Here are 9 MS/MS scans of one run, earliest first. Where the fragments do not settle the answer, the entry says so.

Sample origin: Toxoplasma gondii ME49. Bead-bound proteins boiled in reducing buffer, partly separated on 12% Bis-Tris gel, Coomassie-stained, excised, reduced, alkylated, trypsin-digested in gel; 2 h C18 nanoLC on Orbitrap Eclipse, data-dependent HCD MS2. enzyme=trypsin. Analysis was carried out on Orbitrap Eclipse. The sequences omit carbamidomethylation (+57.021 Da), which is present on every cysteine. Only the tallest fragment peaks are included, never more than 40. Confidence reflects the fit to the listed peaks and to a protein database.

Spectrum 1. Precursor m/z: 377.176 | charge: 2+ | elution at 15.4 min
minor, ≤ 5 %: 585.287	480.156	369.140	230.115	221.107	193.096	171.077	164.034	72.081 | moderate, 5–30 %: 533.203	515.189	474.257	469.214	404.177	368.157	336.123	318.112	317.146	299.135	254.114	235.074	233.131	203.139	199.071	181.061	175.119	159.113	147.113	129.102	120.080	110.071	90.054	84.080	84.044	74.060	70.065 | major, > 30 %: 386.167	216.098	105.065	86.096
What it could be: {"SQTSM(+15.99)LA": 0.99}
Mods: oxidation on M5
Bonds covered: 5 of 6
From protein: Glideosome-associated protein with multiple-membrane spans GAPM3 (TGME49_271970, S8G9V3)
Observed mass: 752.337 Da
Residues the ladder does not order: S1-Q2
Fragment ions:
- 74.06: immonium T
- 84.04: immonium Q-NH3
- 86.10: immonium L/I
- 90.05: y1
- 199.07: b2-NH3
- 203.14: y2
- 216.10: b2
- 230.12: internal QT
- 235.07: internal SM(+15.99)
- 299.14: b3-H2O
- 317.15: b3
- 318.11: internal TSM(+15.99)-H2O
- 336.12: internal TSM(+15.99)
- 386.17: b4-H2O
- 404.18: b4
- 474.26: y5-CH4SO
- 533.20: b5-H2O

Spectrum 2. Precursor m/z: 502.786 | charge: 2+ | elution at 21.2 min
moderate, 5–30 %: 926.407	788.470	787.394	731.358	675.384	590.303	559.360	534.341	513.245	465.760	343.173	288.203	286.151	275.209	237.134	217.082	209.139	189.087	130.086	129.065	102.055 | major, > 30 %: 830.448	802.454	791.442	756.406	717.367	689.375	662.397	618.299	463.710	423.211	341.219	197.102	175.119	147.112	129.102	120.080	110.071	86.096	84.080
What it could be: {"GREQFVIR": 0.99}
Mods: none
Bonds covered: 6 of 7
From protein: Eukaryotic translation initiation factor 3 subunit B (TGME49_222860, A0A125YS99)
Observed mass: 1003.557 Da
Residues the ladder does not order: G1-R2
Fragment ions:
- 86.10: immonium L/I
- 102.06: immonium E
- 120.08: immonium F
- 175.12: y1
- 197.10: b2-NH3
- 288.20: y2
- 343.17: b3
- 465.76: y7-NH3^2+
- 534.34: y4
- 590.30: a5
- 618.30: b5
- 662.40: y5
- 689.38: a6
- 717.37: b6
- 791.44: y6
- 802.45: a7
- 830.45: b7

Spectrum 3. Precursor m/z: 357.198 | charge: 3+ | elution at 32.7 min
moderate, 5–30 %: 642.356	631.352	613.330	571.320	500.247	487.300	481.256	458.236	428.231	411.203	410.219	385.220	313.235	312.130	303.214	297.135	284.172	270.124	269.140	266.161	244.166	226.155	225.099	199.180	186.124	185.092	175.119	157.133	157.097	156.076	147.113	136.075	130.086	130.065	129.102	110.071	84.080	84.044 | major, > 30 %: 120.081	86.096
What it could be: {"QWLAISSHK": 0.99}
Mods: none
Bonds covered: 5 of 8
From protein: LETM1 family protein (TGME49_288400, S8EWP8)
Observed mass: 1068.572 Da
Residues the ladder does not order: Q1-L3
Fragment ions:
- 84.04: immonium Q-NH3
- 84.08: immonium K-NH3
- 86.10: immonium L/I
- 110.07: immonium H
- 129.10: y1-H2O
- 130.09: y1-NH3
- 147.11: y1
- 225.10: internal SH
- 266.16: y2-H2O
- 284.17: y2
- 297.14: b2-H2O
- 312.13: internal SSH
- 410.22: b3-H2O
- 411.20: b3-NH3
- 428.23: b3
- 458.24: y4
- 481.26: b4-H2O
- 571.32: y5
- 642.36: y6

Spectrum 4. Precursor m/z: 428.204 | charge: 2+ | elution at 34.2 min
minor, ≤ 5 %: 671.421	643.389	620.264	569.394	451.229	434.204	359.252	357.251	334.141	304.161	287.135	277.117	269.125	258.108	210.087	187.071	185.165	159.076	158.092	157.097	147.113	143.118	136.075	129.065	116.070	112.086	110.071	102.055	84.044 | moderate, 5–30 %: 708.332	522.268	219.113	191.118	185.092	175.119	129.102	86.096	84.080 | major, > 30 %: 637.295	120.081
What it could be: {"FADAFER": 0.99}
Mods: none
Bonds covered: 6 of 6
From protein: Lipase (TGME49_262400, S8F4M1)
Observed mass: 854.393 Da
Residues the ladder does not order: none
Fragment ions:
- 84.04: immonium E-H2O
- 102.06: immonium E
- 112.09: immonium R-NH3
- 120.08: immonium F
- 158.09: y1-NH3
- 159.08: internal AD-CO
- 175.12: y1
- 187.07: internal AD
- 191.12: a2
- 219.11: b2
- 258.11: internal ADA
- 277.12: internal FE
- 287.14: y2-NH3
- 304.16: y2
- 334.14: b3
- 434.20: y3-NH3
- 451.23: y3
- 522.27: y4
- 620.26: y5-NH3
- 637.30: y5
- 708.33: y6

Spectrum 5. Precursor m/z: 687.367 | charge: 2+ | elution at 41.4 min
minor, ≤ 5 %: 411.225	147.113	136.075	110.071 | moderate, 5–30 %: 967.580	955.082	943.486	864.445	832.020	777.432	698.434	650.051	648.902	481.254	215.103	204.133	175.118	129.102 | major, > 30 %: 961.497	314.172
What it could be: {"VDVVPSQTGSSLGK": 0.90}
Mods: none
Bonds covered: 6 of 13
From protein: Uncharacterized protein (TGME49_227000, S8F125)
Observed mass: 1372.719 Da
Residues the ladder does not order: V1-D2, S6-L12
Fragment ions:
- 129.10: y1-H2O
- 147.11: y1
- 204.13: y2
- 215.10: b2
- 314.17: b3
- 411.23: internal DVVP
- 481.25: y10^2+
- 864.45: y9
- 943.49: y10-H2O
- 961.50: y10

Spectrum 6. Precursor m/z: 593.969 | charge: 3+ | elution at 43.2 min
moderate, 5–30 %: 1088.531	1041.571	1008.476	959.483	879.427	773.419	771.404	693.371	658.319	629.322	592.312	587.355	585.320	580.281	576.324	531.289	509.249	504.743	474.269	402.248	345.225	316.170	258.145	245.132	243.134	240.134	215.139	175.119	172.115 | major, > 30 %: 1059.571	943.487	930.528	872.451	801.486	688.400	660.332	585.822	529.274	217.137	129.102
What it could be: {"KNDGTISTEELAQVM(+15.99)K": 0.60}
Observed mass: 1778.885 Da
Fragment ions:
- 129.10: y1-H2O
- 592.31: y5
- 629.32: b6
Likely co-fragmented peptide: KENHALEGELEELNR (3+), giving y1 175.12, b2 258.15, y3 402.25, b4 509.25, y4 531.29, b5 580.28, y5 660.33, b6 693.37, y6 773.42, b8 879.43, y8 959.48, b9 1008.48

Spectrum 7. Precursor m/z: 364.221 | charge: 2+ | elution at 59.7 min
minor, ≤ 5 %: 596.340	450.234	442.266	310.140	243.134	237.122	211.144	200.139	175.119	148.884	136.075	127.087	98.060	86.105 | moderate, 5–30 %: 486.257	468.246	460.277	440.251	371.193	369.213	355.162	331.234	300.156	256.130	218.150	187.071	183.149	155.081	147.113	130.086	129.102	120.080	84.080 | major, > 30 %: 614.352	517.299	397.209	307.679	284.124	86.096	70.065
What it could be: {"LPEGLAK": 0.60, "LPGELAK": 0.40}
Observed mass: 726.427 Da
Fragment ions for the leading candidate:
- 70.07: immonium P
- 84.08: immonium K-NH3
- 86.10: immonium L/I
- 129.10: y1-H2O
- 130.09: y1-NH3
- 147.11: y1
- 183.15: a2
- 187.07: internal EG
- 200.14: y2-H2O
- 211.14: b2
- 218.15: y2
- 284.12: internal PEG
- 300.16: internal EGL
- 307.68: y6^2+
- 331.23: y3
- 369.21: a4
- 371.19: internal EGLA
- 397.21: b4
- 468.25: internal PEGLA
- 517.30: y5
- 596.34: y6-H2O
- 614.35: y6

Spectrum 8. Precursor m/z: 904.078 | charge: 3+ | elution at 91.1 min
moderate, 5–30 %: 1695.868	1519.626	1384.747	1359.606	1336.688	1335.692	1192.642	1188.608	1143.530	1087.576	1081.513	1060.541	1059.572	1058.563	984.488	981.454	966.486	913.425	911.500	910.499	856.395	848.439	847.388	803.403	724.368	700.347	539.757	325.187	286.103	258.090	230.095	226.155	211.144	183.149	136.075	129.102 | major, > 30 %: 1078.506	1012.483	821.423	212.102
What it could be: {"NTFQHLDGVMTDCLPCPPFTMTK": 0.90}
Mods: only the fixed ones
Bonds covered: 10 of 22
From protein: Cysteine repeat modular protein B (TGRH88_015880, A0A7J6KC99)
Observed mass: 2709.212 Da
Residues the ladder does not order: N1-D7, T11-D12, P18-K23
Fragment ions:
- 129.10: y1-H2O
- 183.15: internal LP-CO
- 211.14: internal LP
- 230.10: internal PC-CO
- 258.09: internal PC
- 539.76: y9^2+
- 724.37: y6
- 803.40: y7-H2O
- 821.42: y7
- 856.40: b7
- 913.43: b8
- 981.45: y8
- 984.49: a9
- 1012.48: b9
- 1078.51: y9
- 1143.53: b10
- 1359.61: b12
- 1519.63: b13

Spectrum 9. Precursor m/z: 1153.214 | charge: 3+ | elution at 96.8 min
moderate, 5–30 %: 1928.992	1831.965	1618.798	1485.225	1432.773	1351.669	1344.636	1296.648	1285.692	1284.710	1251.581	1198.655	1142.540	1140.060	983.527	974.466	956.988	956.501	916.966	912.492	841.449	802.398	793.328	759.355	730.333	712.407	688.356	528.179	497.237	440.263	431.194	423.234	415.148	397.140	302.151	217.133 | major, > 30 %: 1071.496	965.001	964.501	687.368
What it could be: {"QSDTMYNDLISFDPPSNTFSTIAAEGSKPPAR": 0.60}
Observed mass: 3456.620 Da
Fragment ions:
- 415.15: b4-NH3
- 423.23: y4-NH3
- 440.26: y4
- 497.24: internal PPSNT
- 712.41: y7
- 841.45: y8
- 912.49: y9
- 964.50: y19^2+
- 983.53: y10
- 1284.71: y13